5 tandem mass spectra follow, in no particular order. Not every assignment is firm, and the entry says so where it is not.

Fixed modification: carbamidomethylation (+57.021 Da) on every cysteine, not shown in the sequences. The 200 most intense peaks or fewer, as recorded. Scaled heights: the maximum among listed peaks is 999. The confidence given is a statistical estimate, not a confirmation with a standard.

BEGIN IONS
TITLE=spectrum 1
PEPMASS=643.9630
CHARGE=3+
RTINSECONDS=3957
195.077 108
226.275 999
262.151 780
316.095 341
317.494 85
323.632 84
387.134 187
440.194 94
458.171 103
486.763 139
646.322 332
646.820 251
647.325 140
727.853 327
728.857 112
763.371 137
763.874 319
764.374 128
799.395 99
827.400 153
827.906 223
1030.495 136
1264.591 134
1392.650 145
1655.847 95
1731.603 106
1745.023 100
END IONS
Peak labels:
y2 262.151
b3-H2O 316.095
b4-H2O 387.134
b5-H2O 458.171
y9^2 486.763
y12^2 646.322
y12^2 13C 646.820
y12^2 13C2 647.325
y13^2 727.853
y14^2 763.371
y16^2 827.400
y16^2 13C 827.906
ID: EM(ox)GAAYGFDLSRPAAN(deam)SR, probability 0.90
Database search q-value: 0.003

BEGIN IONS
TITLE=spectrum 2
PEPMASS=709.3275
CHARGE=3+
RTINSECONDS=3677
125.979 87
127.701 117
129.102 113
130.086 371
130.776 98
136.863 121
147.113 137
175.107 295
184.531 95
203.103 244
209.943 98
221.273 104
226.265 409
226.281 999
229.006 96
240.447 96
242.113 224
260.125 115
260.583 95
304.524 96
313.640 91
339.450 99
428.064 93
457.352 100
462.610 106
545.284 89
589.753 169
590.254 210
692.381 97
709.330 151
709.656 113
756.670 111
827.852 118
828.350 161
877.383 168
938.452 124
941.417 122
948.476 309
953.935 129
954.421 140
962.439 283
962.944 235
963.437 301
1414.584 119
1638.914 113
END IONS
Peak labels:
y1-H2O 129.102
y1-NH3 130.086
y1 147.113
a2 175.107
b2 203.103
b3-H2O 242.113
b3 260.125
b11^2 589.753
b11^2 13C 590.254
prec^3 709.330
y15^2 827.852
y15^2 13C 828.350
y16^2 877.383
y9 948.476
y18-NH3^2 953.935
y18^2 962.439
y18^2 13C 962.944
ID: TTGLVESSHLDPTNPYSAAK plus a calcium ion in place of two protons (+37.947 Da), site not determined, probability 0.40 / another sequence or form, probability 0.60

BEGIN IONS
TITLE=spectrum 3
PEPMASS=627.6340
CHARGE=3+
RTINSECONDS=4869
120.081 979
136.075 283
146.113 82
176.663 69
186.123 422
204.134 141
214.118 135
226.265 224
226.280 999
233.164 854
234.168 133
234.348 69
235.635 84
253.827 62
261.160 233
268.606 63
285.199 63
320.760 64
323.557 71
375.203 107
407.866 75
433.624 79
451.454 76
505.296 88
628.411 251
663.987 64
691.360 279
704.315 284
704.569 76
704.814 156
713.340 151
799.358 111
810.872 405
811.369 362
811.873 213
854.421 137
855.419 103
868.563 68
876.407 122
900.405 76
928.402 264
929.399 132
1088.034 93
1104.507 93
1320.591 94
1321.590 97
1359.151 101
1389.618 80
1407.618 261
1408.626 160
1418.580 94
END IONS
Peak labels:
F immonium 120.081
Y immonium 136.075
y2-H2O 186.123
y2 204.134
NV internal 214.118
a2 233.164
a2 13C 234.168
b2 261.160
b3 375.203
y5 505.296
y7 691.360
y13^2 704.315
y13^2 13C 704.814
y15^2 810.872
y15^2 13C 811.369
y15^2 13C2 811.873
y8 854.421
y8 13C 855.419
a8 900.405
b8 928.402
b8 13C 929.399
y10 1104.507
y12 1320.591
y12 13C 1321.590
y13-H2O 1389.618
y13 1407.618
y13 13C 1408.626
ID: FINVSTDEVYGETSLGK and a sodium ion in place of a proton (+21.982 Da), position not fixed by the fragments, probability 0.90

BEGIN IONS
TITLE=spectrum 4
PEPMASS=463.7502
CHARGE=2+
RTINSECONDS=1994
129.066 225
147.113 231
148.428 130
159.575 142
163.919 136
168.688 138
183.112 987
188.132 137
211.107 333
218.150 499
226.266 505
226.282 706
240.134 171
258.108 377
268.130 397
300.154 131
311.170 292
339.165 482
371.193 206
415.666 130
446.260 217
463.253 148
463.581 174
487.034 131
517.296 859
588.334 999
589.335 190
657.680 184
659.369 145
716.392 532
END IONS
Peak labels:
GA internal 129.066
y1 147.113
a2 183.112
b2 211.107
y2 218.150
a3 240.134
AAD internal 258.108
b3 268.130
ADI internal 300.154
a4 311.170
b4 339.165
AADI internal 371.193
y4 446.260
y5 517.296
y6 588.334
y6 13C 589.335
y7 659.369
y8 716.392
ID: (pyro)-EVGAAADIAK, probability 0.75 / another sequence or form, probability 0.25

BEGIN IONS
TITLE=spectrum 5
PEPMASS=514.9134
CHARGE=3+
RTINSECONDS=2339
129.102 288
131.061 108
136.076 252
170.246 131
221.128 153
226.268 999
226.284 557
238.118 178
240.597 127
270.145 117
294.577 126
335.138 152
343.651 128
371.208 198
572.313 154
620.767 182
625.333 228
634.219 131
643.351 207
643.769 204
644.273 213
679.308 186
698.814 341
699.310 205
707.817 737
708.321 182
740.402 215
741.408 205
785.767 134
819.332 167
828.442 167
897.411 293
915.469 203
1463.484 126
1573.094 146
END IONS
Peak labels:
y1-H2O 129.102
Y immonium 136.076
b10^2 620.767
b5 625.333
y11^2 679.308
b12^2 698.814
b12^2 13C 699.310
y12^2 707.817
y12^2 13C 708.321
y7 819.332
ID: KGYYIVDEPHGVK with a calcium ion in place of two protons (+37.947 Da) (unlocalised), probability 0.90

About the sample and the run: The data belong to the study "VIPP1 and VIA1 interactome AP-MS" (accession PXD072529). Species listed for the study: Synechocystis sp. PCC 6803 and Chlamydomonas reinhardtii. Peptides were generated by digestion with trypsin. These are HCD spectra.